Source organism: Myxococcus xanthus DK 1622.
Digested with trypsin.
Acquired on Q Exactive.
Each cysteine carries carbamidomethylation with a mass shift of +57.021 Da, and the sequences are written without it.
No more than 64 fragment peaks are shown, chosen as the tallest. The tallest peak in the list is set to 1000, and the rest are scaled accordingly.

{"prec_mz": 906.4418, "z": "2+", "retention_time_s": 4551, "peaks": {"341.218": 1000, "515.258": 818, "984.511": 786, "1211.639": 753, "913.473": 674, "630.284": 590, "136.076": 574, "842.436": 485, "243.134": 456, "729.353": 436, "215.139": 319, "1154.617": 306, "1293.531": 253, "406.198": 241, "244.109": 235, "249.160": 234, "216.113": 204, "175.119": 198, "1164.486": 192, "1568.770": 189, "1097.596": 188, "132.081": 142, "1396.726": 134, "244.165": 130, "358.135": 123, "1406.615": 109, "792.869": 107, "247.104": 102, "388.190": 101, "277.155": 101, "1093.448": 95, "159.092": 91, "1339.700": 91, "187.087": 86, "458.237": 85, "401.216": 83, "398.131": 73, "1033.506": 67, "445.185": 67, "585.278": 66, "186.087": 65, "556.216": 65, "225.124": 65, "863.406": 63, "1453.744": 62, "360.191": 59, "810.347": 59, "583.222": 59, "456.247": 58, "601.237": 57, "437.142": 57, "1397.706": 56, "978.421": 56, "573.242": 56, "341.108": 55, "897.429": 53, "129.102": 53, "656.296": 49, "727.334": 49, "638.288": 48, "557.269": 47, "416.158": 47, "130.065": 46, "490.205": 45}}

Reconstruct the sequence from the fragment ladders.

Precursor m/z 906.4418 at 2+ works out to 1810.869 Da neutral mass.

Here is the y series, read from the C-terminus and starting from water plus a proton (19.018):
y1 175.119: +156.101 = R
y3 401.216: +226.097 = possibly E + P
y4 458.237: +57.021 = G
y5 515.258: +57.021 = G
y6 630.284: +115.026 = D
y7 729.353: +99.069 = V
y8 842.436: +113.083 = L/I
y9 913.473: +71.037 = A
y10 984.511: +71.038 = A
y11 1097.596: +113.085 = L/I
y12 1154.617: +57.021 = G
y13 1211.639: +57.022 = G
y14 1339.700: +128.061 = Q
y15 1396.726: +57.026 = G
y16 1453.744: +57.018 = G
y17 1568.770: +115.026 = tentatively D
From: last y ion; to: whole peptide (MH+); difference: 243.11 = possibly D + K, or G + W

b series | from N-terminus | start H+ (1.007):
b2 244.109: +243.102 = possibly D + Q, or E + N, or G + W
b4 416.158: +172.049 = possibly D + G
b6 601.237: +185.079 = possibly A + N, or G + Q

Result: (243.102 Da)(115.026 Da)GGQGGLAALVDGG(226.097 Da)R, incomplete where a mass is shown. Mass does not tell L from I, so L stands for either.

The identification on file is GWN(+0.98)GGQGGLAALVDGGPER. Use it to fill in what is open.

243.102 = GW (calculated 243.101)
115.026 = N(+0.98) (calculated 115.027)
226.097 = PE (calculated 226.095)
The whole peptide comes to 1810.860 Da, against 1810.869 measured.

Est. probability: 99%
Ions assigned:
- W immonium, 159.09
- y1, 175.12
- internal GQ, 186.09
- a2, 216.11
- b2, 244.11
- internal N(+0.98)GGQ, 358.14
- y3, 401.22
- b4, 416.16
- y4, 458.24
- y5, 515.26
- a6, 573.24
- b6-H2O, 583.22
- b6, 601.24
- y6, 630.28
- y7, 729.35
- b9-H2O, 810.35
- y8, 842.44
- prec-H2O²⁺, 897.43
- y9, 913.47
- y10, 984.51
- y11, 1097.60
- y12, 1154.62
- y13, 1211.64
- y14, 1339.70
- y15, 1396.73
- y16, 1453.74
- y17, 1568.77